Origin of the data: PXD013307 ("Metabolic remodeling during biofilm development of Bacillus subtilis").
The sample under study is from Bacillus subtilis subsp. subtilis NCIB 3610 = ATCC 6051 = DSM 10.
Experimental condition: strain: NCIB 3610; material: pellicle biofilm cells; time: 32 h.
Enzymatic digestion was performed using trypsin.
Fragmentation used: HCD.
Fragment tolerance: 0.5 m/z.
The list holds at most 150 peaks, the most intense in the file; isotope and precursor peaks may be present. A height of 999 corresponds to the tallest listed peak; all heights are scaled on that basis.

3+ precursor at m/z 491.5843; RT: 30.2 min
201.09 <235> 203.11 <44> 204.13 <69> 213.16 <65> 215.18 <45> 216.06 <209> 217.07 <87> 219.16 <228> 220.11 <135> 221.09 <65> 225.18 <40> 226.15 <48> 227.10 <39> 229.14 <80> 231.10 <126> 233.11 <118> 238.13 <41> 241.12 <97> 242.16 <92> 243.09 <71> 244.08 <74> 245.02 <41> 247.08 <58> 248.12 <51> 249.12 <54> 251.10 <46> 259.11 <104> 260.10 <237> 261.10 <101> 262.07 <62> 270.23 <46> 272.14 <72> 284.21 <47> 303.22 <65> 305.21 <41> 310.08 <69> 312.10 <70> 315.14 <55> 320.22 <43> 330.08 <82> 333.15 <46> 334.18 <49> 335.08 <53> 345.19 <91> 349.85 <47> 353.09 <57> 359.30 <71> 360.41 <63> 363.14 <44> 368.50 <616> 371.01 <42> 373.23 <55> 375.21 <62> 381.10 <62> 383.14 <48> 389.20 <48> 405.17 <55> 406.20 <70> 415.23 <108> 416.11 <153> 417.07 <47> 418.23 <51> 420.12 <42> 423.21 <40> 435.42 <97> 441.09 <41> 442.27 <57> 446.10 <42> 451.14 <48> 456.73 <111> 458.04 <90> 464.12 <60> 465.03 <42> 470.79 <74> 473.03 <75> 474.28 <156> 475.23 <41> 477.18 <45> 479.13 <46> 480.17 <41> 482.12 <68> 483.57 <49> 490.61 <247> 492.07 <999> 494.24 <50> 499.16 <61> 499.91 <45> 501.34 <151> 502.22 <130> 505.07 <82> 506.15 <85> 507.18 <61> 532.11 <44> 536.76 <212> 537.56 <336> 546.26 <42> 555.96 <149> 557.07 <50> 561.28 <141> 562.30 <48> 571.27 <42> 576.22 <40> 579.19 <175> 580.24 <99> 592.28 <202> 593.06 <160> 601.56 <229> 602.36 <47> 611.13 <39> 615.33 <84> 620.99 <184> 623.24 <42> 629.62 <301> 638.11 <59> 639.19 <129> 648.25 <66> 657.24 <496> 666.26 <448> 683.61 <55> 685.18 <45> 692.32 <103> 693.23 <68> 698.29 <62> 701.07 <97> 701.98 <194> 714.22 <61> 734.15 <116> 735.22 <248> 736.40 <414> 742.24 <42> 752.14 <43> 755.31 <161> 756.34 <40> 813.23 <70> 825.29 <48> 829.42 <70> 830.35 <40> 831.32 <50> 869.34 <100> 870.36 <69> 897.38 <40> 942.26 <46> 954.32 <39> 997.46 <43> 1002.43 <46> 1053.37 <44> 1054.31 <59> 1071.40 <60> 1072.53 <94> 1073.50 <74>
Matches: {"AAEEAGDHIYGVIK": "high"}
Modified residues: none
Formula: C65H101N17O22
Cleavages seen: 10 of 13
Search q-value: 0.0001
Source protein: Polyketide synthase PksN (pksN, O31782)
Protein positions: 2824-2837
Taxon: Bacillus subtilis
Precursor neutral mass: 1471.731 Da
Interpreted peaks:
  666.26 y12(2+)
  260.10 y2
  601.56 y11(2+)
  536.76 y10(2+)
  579.19 y5
  416.11 y4
  501.34 y9(2+)
  415.23 y7(2+)
  692.32 y6
  1072.53 y10
  244.08 a3
  1073.50 y10 isotope
  272.14 b3
  359.30 y3
  829.42 y7
  417.07 y4 isotope
  830.35 y7 isotope